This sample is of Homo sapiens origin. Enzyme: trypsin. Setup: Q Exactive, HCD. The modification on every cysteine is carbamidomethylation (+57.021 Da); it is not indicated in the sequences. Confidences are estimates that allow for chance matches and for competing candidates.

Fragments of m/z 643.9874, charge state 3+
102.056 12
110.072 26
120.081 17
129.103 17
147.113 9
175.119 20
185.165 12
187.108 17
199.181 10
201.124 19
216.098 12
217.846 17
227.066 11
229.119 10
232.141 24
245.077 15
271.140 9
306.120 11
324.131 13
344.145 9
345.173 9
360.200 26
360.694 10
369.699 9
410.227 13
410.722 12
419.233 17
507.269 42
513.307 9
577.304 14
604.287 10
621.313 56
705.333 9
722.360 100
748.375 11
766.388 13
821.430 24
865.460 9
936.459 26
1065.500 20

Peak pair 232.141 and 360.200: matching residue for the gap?
Difference 128.059, in line with glutamine (Q) (residue mass 128.059).

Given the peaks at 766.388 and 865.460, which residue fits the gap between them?
The gap amounts to 99.072; the matching residue is valine (V) at residue mass 99.068.

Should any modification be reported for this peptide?
Yes, the peptide carries a diglycine remnant of ubiquitin on K5.

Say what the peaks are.
175.119 -> y1 +R; 232.141 -> y2 +G; 360.200 -> y3 +Q; 507.269 -> y4 +F; 621.313 -> y5 +N; 722.360 -> y6 +T; 821.430 -> y7 +V; 936.459 -> y8 +D; 1065.500 -> y9 +E; 324.131 -> b3 +EGH; 766.388 -> b6 +SK[GG]L; 865.460 -> b7 +V; 604.287 -> y5-NH3; 705.333 -> y6-NH3; 306.120 -> b3-H2O; 748.375 -> b6-H2O; 102.056 -> a1; 201.124 -> int(VT); 216.098 -> int(TN); 227.066 -> int(ED-H2O); 229.119 -> int(VE); 245.077 -> int(ED); 344.145 -> int(VED); 110.072 -> Imm-H; 120.081 -> Imm-F

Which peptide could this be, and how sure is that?
1. EGHSK[GG]LVEDVTNFQGR (confident, 99%)

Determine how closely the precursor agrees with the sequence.
By calculation the m/z is 643.9853, which means an error of +3.3 ppm.

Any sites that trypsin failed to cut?
No, none.